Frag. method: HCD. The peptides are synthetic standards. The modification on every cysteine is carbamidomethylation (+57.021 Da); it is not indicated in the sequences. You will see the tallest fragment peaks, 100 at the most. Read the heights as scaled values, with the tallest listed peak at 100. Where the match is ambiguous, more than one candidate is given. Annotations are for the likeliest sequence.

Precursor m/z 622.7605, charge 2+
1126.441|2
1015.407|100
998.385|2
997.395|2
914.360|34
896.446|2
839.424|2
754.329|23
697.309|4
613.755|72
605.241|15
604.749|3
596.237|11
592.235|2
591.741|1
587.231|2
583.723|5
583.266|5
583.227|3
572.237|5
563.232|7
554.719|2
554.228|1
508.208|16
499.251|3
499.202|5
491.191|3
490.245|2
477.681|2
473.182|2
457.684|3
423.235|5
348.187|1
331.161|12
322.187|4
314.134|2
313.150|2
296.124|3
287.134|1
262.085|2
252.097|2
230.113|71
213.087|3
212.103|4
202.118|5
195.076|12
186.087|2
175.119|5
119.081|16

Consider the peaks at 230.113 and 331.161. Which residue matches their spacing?
A residue mass of 101.048, that of threonine (T), matches the observed gap of 101.048.

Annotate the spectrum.
175.119: y1 +R, 322.187: y2 +F, 423.235: y3 +T, 583.266: y4 +C, 697.309: y5 +N, 754.329: y6 +G, 914.360: y7 +C, 457.684: y7 2+, 1015.407: y8 +T, 508.208: y8 2+, 572.237: y9 2+ +Q, 230.113: b2 +TQ, 331.161: b3 +T, 491.191: b4 +C, 997.395: y8-H2O, 998.385: y8-NH3, 499.202: y8-H2O 2+, 1126.441: y9-NH3, 563.232: y9-H2O 2+, 212.103: b2-H2O, 213.087: b2-NH3, 313.150: b3-H2O, 314.134: b3-NH3, 473.182: b4-H2O, 202.118: a2, 613.755: precursor-H2O 2+, 262.085: int TC

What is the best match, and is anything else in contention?
TQTCGNCTFR, probability 0.99

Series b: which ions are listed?
b2, b3 and b4.

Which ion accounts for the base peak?
Identity of m/z 1015.407: y8 - the last 8 residues (TCGNCTFR), charge 1+.

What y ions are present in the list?
y1, y2, y3, y4, y5, y6, y7, y8 and y9.